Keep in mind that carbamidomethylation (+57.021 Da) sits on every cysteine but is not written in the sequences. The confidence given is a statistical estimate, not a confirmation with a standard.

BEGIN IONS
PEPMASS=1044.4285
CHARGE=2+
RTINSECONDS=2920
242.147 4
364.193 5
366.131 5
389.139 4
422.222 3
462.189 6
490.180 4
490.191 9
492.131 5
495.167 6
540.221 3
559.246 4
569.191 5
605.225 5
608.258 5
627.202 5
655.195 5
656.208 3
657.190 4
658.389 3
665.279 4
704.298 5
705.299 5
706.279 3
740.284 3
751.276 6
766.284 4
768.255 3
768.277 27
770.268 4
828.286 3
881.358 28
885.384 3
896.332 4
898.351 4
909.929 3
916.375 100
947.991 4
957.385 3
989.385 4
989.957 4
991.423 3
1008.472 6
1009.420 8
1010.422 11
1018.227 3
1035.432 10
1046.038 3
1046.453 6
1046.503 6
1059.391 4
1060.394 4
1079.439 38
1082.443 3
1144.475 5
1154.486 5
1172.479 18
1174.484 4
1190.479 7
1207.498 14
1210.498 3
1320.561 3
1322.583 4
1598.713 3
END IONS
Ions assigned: 704.298 is y5, 916.375 is y7, 1079.439 is y8, 540.221 is y8++, 1207.498 is y9, 490.191 is b4, 768.277 is b6, 881.358 is b7, 1009.420 is b8, 1172.479 is b9, 1190.479 is y9-NH3, 740.284 is a6, 1035.432 is precursor-H2O++, 242.147 is internal IQ, 492.131 is internal CDTD, 495.167 is internal DTDY, 770.268 is internal PN[+0.9840]YCSF
Sequences that fit:
1. ICDTDYIQYPN[+0.9840]YCSFK	0.70
Neutral mass: 2086.842 Da

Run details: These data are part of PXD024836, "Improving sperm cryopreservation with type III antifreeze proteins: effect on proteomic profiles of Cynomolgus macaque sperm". The study asks how antifreeze protein III (AFP III) protects cynomolgus macaque sperm during cryopreservation. Sperm proteomes of three groups were compared: fresh sperm, sperm frozen-thawed without AFP III, and sperm frozen-thawed with 0.1 µg/ml AFP III. Peptides were produced with trypsin as the protease. MS instrument: timsTOF Pro.